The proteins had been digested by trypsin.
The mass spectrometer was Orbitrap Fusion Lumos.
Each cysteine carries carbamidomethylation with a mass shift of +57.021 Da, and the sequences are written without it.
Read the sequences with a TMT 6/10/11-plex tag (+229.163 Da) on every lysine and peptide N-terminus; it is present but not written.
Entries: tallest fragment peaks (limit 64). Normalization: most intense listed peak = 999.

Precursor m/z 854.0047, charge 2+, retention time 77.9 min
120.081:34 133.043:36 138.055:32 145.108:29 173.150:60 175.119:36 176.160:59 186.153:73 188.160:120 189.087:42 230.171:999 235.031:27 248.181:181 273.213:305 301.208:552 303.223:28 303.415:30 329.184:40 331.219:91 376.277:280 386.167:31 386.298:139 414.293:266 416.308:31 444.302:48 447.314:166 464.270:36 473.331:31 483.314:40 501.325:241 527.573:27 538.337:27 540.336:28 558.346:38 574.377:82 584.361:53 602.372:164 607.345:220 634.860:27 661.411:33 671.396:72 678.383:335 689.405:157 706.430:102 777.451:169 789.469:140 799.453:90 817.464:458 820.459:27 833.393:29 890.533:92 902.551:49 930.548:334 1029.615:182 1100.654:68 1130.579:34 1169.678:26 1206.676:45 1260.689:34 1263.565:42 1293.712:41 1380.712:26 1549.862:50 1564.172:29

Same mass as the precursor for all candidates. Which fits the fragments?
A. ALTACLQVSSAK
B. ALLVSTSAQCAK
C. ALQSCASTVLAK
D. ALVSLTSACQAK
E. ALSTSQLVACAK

E; ALSTSQLVACAK. The b and y ion matches total 6 for A, 8 for B, 6 for C, 6 for D and 18 for E.

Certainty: 90%
Assigned peaks:
imm. C(cam) 133.043
internal ST 189.087
cleaved tag 230.171
a(1) 273.213
b(1) 301.208
internal SQL 329.184
y(1) 376.277
a(2) 386.298
b(2) 414.293
y(2) 447.314
a(3) 473.331
b(3)-H2O 483.314
b(3) 501.325
a(4) 574.377
b(4)-H2O 584.361
b(4) 602.372
y(3) 607.345
a(5) 661.411
b(5)-H2O 671.396
y(4) 678.383
b(5) 689.405
y(5) 777.451
a(6) 789.469
b(6)-H2O 799.453
b(6) 817.464
y(6) 890.533
a(7) 902.551
b(7) 930.548
b(8) 1029.615
b(9) 1100.654
y(9) 1206.676
b(10) 1260.689
y(10) 1293.712